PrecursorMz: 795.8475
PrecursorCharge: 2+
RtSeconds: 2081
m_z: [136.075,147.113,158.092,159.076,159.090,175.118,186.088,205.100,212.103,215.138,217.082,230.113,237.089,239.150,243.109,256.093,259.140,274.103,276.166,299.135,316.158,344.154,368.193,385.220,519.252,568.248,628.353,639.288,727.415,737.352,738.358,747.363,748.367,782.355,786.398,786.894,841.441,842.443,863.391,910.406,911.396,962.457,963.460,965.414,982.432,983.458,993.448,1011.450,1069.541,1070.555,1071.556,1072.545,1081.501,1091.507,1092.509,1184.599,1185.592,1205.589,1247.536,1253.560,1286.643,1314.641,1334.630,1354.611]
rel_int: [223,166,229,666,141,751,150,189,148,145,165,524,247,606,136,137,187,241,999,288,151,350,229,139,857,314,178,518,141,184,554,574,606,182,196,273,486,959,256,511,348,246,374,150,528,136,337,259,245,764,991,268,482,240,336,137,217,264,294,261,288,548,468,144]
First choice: TGANPGFHEAVGDTMS
P(correct): 99%
Mods: none; Elemental formula: C66H99N19O25S; Error: +1.5 ppm; Explained intensity: 19%; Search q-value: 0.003; Measured neutral mass: 1589.680 Da; Residues the ladder does not order: T1-G2, P5-H8, G12-D13, M15-S16
Peak labels: b2+ (159.076), b3-H2O+ (212.103), b3+ (230.113), y2+ (237.089), a4+ (316.158), b4+ (344.154), b8+ (782.355), b9+ (911.396), b10-NH3+ (965.414), b10+ (982.432), b11+ (1081.501), y12+ (1247.536), b13+ (1253.560)

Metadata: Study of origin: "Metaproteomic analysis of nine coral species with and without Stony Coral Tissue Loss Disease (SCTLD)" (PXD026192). Conditions of this sample: organism: Meandrina meandrites; material: coral nubbin (tissue with skeleton). Protease for the digest: trypsin. Source instrument: Orbitrap Fusion Lumos.